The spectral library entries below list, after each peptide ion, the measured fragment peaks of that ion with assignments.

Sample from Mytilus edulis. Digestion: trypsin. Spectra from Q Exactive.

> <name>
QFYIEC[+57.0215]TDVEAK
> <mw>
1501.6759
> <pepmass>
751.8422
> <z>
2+
Product m/z | Relative | Annotation
:--- | :--- | :---
136.075 | 999 | immonium Y
129.102 | 945 | y1-H2O
120.080 | 513 | immonium F
110.071 | 512 | 
147.112 | 472 | y1
951.407 | 355 | y8
231.111 | 311 | 
130.085 | 282 | y1-NH3
218.149 | 242 | y2
248.138 | 227 | a2
1227.542 | 149 | y10
175.118 | 146 | 
186.089 | 139 | 
822.357 | 125 | y7
226.081 | 121 | 
230.127 | 121 | 
854.382 | 118 | 
213.085 | 104 | 
244.128 | 101 | 
129.065 | 96 | 
199.180 | 96 | 
329.181 | 95 | y3-H2O
201.085 | 95 | EA internal
277.151 | 94 | YI internal
249.160 | 89 | YI-CO internal
159.090 | 89 | 
267.114 | 88 | 
228.132 | 85 | 
1039.417 | 85 | b8-H2O
347.188 | 84 | y3
662.323 | 84 | y6
1064.494 | 83 | y9
200.139 | 81 | y2-H2O
258.122 | 81 | b2-H2O
446.257 | 80 | y4
155.117 | 80 | 
819.410 | 80 | 
133.042 | 79 | immonium C(cam)
185.090 | 78 | 
169.133 | 78 | 
439.193 | 77 | b3
185.165 | 76 | 
804.857 | 76 | 
141.101 | 76 | 
229.117 | 75 | VE internal
823.341 | 72 | b6-H2O
201.123 | 71 | y2-NH3
183.149 | 71 | 
1188.018 | 70 | 
488.144 | 70 | 
231.061 | 69 | 
288.202 | 69 | 
213.161 | 67 | 
190.534 | 66 | 
318.128 | 65 | 
327.975 | 64 | 
215.139 | 63 | 
462.258 | 61 | 
125.219 | 61 | 
166.059 | 59 | 
244.093 | 58 | 
160.265 | 52 | 
103.788 | 50 | 
Posterior probability: 99%